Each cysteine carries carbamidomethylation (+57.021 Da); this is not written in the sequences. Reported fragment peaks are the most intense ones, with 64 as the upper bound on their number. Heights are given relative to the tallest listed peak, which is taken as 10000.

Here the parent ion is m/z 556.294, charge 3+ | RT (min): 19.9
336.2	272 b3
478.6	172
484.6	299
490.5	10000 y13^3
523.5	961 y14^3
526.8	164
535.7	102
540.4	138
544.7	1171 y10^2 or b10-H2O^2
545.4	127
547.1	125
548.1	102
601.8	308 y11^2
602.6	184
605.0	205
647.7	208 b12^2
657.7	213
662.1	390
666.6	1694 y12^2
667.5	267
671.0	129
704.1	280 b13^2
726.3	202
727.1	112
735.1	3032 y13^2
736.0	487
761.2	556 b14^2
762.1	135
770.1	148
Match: VVHEDNAAIRGMINK
How sure: 99%
PTMs: none | Formula: C70H119N23O22S | Calculated monoisotopic mass: 1665.8621 Da | Explained intensity: 83% | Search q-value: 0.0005 | Protein: Large ribosomal subunit protein uL30 (rpmD, P19947) | Termini: one end was not made by the enzyme | Residues whose order the peaks leave open: D5-M12

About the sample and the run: Sample organism: Bacillus subtilis subsp. subtilis str. 168. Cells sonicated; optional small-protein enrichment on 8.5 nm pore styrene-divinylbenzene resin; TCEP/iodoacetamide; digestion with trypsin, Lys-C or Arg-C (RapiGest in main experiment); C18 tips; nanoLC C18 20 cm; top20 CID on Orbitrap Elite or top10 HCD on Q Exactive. Sample conditions: strain: 168 trp+; material: cells (intracellular proteins); extract: Lys-C digest; method: LTQ Orbitrap Elite, CID. The protease here was trypsin. For these spectra the fragmentation method was CID. Low-resolution MS/MS; allow 0.5 m/z on fragment masses.